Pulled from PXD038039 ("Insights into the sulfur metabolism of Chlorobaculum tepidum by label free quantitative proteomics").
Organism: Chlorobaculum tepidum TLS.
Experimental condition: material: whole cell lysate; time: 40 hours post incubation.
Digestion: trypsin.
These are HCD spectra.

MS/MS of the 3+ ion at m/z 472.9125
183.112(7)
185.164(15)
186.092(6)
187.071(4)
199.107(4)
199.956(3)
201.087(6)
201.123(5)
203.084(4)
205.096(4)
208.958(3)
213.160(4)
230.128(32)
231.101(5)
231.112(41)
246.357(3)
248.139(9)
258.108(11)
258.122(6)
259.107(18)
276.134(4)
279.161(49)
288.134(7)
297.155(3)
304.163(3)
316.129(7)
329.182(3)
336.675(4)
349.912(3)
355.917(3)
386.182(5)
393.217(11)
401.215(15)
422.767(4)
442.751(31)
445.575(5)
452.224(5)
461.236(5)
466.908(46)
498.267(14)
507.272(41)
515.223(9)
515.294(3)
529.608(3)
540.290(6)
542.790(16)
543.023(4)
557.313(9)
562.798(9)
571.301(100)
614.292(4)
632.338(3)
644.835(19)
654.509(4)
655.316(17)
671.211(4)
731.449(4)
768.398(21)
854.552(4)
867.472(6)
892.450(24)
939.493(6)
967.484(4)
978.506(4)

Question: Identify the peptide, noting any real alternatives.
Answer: QFGAEVIDRPER
Conf.: confident, 99%

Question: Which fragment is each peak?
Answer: 185.164 (internal-VI-28), 201.087 (internal-AE), 205.096 (internal-FG), 213.160 (internal-VI), 248.139 (a2), 258.108 (internal-GAE), 258.122 (b2-18), 259.107 (b2-17), 276.134 (b2), 279.161 (y4(2+)), 304.163 (y2), 316.129 (b3-17), 336.675 (y5(2+)), 386.182 (b4-18), 393.217 (y6(2+)), 401.215 (y3), 442.751 (y7(2+)), 466.908 (p-18(3+)), 498.267 (y8-18(2+)), 507.272 (y8(2+)), 515.223 (b5-18), 540.290 (y4-17), 542.790 (y9(2+)), 557.313 (y4), 571.301 (y10(2+)), 614.292 (b6-18), 644.835 (y11(2+)), 655.316 (y5-17), 768.398 (y6-17), 867.472 (y7-17)

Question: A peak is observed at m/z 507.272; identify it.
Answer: The annotation at m/z 507.272 is y8(2+), which stands for the last 8 residues (EVIDRPER), charge 2+.

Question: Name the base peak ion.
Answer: m/z 571.301, ion y10(2+), the last 10 residues (GAEVIDRPER), charge 2+.

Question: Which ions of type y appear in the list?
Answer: y2, y3, y4, y5, y6, y7, y8, y9, y10 and y11.